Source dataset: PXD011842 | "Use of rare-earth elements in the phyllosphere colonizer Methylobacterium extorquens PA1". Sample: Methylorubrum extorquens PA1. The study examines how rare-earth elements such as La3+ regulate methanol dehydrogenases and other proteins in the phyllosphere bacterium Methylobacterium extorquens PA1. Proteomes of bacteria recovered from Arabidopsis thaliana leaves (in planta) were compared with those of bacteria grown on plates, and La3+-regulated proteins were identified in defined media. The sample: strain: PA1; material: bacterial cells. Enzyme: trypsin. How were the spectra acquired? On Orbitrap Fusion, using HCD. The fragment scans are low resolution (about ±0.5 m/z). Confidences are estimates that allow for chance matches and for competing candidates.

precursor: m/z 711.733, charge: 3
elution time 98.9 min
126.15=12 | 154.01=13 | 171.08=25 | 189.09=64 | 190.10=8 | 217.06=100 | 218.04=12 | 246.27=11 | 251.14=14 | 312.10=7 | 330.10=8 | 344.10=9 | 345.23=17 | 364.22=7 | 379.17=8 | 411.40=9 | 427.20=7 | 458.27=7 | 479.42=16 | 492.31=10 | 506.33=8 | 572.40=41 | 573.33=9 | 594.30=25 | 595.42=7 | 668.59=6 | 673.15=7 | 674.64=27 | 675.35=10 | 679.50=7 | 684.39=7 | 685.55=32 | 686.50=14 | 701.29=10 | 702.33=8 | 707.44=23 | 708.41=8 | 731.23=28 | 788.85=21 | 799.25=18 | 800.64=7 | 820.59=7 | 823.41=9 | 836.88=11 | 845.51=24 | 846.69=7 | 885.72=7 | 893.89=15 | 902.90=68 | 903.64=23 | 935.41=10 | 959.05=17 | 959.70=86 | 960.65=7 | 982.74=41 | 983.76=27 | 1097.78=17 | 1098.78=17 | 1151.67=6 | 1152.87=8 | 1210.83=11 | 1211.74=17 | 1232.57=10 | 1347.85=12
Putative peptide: SEIDLDLHIDPSLIGGIVVK
Confidence: 0.99
Modifications: none | Monoisotopic mass: 2132.1729 Da | Matched intensity: 54% | Cleavages seen: 14 of 19 | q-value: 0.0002 | Species: Methylorubrum extorquens | Measured neutral mass: 2132.177 Da | Order taken from the database: S1-E2, D4-L5, S12-L13, V19-K20
Matched peaks:
  217.06 b2
  902.90 y17²⁺
  189.09 a2
  572.40 y6
  982.74 y10
  685.55 y7
  731.23 y14²⁺
  674.64 y13²⁺
  983.76 y10 isotope
  788.85 y15²⁺
  959.05 y18²⁺
  1097.78 y11
  345.23 y3
  686.50 y7 isotope
  1347.85 y13
  246.27 y2
  1210.83 y12
  492.31 y10²⁺
  573.33 y6 isotope
  330.10 b3
  458.27 y4
  427.20 b4-H2O
  673.15 b6
  312.10 b3-H2O
  885.72 y9
  1151.67 b10